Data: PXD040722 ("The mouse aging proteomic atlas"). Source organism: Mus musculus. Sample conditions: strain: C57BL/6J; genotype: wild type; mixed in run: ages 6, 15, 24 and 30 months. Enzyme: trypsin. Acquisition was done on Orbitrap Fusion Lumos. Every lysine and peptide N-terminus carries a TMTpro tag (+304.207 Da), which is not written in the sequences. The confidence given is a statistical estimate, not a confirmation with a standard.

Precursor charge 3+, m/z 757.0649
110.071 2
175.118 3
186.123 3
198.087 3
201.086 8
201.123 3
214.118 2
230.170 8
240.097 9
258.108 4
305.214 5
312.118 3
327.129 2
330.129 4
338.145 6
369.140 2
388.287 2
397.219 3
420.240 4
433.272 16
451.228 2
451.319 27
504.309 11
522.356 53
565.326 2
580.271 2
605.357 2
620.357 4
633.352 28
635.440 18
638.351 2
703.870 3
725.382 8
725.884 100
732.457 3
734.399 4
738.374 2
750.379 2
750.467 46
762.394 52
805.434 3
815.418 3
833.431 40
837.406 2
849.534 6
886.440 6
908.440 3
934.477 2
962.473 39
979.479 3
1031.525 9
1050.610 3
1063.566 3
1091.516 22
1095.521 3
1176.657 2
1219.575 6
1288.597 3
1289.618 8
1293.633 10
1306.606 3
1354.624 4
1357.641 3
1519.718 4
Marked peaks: y2 522.36 | b4 762.39 | y4 750.47 | b5 833.43 | b6 962.47 | b3 633.35 | y1 451.32 | b7 1091.52 | y3 635.44 | b1 433.27 | b2 504.31 | internal EQ-H2O 240.10 | internal AE 201.09 | y5 849.53 | b8 1219.58 | intact tag 305.21 | internal EQ 258.11 | internal AEE 330.13 | a4 734.40 | b11 1519.72 | internal NV-CO 186.12 | a5 805.43 | internal AEE-H2O 312.12 | b9-H2O 1288.60 | y4-H2O 732.46 | y7 1050.61 | b9 1306.61 | b5-H2O 815.42 | a6 934.48 | a3 605.36 | internal NV 214.12
Potential peptides:
  QAEEAEEQSNVN(deam)LAK | confident, 99%
Formula: C83[13C]14H159N21[15N]4O36 | Calculated mass: 2268.1731 Da | Mass error: -0.1 ppm | Explained intensity: 66% | Order not fixed by the main ion series: none